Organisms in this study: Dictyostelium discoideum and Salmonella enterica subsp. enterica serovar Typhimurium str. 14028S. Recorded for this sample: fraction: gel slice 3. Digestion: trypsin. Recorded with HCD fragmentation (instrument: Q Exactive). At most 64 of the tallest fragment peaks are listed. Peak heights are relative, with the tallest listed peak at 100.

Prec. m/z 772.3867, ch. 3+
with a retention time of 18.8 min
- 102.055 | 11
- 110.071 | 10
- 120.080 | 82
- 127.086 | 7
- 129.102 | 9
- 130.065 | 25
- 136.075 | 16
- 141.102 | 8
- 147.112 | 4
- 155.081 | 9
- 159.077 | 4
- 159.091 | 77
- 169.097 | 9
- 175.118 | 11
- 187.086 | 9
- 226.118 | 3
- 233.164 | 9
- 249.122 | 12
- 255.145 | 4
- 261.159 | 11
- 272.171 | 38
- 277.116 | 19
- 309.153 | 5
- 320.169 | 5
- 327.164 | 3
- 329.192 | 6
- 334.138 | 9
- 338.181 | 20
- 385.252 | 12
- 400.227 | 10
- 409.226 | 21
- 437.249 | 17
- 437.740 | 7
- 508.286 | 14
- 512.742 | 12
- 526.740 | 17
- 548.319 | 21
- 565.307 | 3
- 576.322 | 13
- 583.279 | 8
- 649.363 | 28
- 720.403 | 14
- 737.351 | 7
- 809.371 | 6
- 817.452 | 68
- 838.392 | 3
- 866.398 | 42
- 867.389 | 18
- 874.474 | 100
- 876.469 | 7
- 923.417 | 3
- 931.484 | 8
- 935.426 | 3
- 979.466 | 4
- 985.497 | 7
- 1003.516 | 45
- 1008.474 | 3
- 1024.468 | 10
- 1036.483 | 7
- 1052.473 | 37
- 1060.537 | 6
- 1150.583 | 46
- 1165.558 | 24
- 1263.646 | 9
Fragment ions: immonium E 102.055 | immonium H 110.071 | immonium F 120.080 | internal GP-CO 127.086 | immonium Y 136.075 | internal PA-CO 141.102 | internal GP 155.081 | immonium W 159.091 | internal PA 169.097 | y(1) 175.118 | internal GPA 226.118 | internal LF-CO 233.164 | internal FE-CO 249.122 | y(2)-NH3 255.145 | internal LF 261.159 | y(2) 272.171 | internal FE 277.116 | b(3)-H2O 320.169 | internal GPAT 327.164 | internal FEG 334.138 | b(3) 338.181 | y(3) 385.252 | y(7)-H2O(2+) 400.227 | y(7)(2+) 409.226 | b(4) 437.249 | y(8)(2+) 437.740 | b(5) 508.286 | b(9)(2+) 526.740 | y(4) 548.319 | b(6) 565.307 | b(10)(2+) 583.279 | y(5) 649.363 | y(6) 720.403 | b(7) 737.351 | y(7) 817.452 | b(8) 866.398 | y(8) 874.474 | y(9)-H2O 985.497 | y(9) 1003.516 | b(9) 1052.473 | y(10) 1150.583 | b(10) 1165.558
Call: VTHVAGD(+57.02)EWLFEGPATYLPR, 85%
Chemical formula: C107H155N27O31 | Calculated monoisotopic mass: 2314.1382 Da | Mass error: +0.0 ppm | Intensity explained: 84% | Bonds covered: 17 of 19 | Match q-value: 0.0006 | Observed mass: 2314.138 Da